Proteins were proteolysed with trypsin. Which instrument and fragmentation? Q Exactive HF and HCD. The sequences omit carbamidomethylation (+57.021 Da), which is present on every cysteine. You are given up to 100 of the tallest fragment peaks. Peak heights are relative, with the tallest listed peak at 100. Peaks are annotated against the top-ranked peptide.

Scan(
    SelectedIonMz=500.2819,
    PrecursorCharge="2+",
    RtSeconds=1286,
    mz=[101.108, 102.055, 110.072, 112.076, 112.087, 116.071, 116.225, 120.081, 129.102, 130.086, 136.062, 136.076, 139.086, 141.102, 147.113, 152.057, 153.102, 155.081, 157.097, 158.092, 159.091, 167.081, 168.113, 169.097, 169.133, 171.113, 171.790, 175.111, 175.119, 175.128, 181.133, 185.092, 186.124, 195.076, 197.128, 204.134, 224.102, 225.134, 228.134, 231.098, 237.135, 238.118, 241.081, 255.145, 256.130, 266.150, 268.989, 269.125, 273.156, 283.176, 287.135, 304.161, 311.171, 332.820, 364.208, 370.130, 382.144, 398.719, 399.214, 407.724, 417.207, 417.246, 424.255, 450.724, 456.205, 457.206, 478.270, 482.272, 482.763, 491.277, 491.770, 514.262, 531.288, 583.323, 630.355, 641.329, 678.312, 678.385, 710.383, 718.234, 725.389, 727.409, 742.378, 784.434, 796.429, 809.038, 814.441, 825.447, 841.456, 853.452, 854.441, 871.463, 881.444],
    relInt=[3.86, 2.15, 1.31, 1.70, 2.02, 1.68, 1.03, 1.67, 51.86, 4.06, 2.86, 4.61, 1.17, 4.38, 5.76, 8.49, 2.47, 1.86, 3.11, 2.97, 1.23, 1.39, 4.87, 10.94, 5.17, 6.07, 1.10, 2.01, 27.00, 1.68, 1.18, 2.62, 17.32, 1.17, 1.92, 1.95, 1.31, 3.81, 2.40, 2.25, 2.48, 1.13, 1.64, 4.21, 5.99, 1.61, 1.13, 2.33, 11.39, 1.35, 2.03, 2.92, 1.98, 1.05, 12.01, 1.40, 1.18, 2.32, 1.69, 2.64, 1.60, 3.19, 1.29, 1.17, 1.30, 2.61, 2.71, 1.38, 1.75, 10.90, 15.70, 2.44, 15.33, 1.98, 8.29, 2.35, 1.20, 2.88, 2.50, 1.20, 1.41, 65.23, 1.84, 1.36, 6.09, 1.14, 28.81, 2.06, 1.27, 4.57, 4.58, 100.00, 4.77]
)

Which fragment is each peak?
{"101.11": "a1", "102.06": "imm E", "112.09": "imm R-17", "157.10": "int. SP-28", "158.09": "y1-17", "167.08": "int. SP-18", "168.11": "b2-18", "169.10": "b2-17", "169.13": "int. PV-28", "175.12": "y1", "185.09": "int. SP", "186.12": "b2", "197.13": "int. PV", "228.13": "int. NL", "255.15": "b3-18", "256.13": "b3-17", "266.15": "y4(2+)", "273.16": "b3", "287.14": "y2-17", "304.16": "y2", "311.17": "int. PVN", "364.21": "y6(2+)", "398.72": "y7-18(2+)", "399.21": "y7-17(2+)", "407.72": "y7(2+)", "417.25": "y3", "424.26": "int. PVNL", "491.28": "parent-18(2+)", "491.77": "parent-17(2+)", "514.26": "y4-17", "531.29": "y4", "583.32": "b6", "630.36": "y5", "710.38": "y6-17", "727.41": "y6", "796.43": "y7-18", "814.44": "y7", "825.45": "b8", "853.45": "y8-18", "854.44": "y8-17", "871.46": "y8"}

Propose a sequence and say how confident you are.
KGSPVNLER [99%]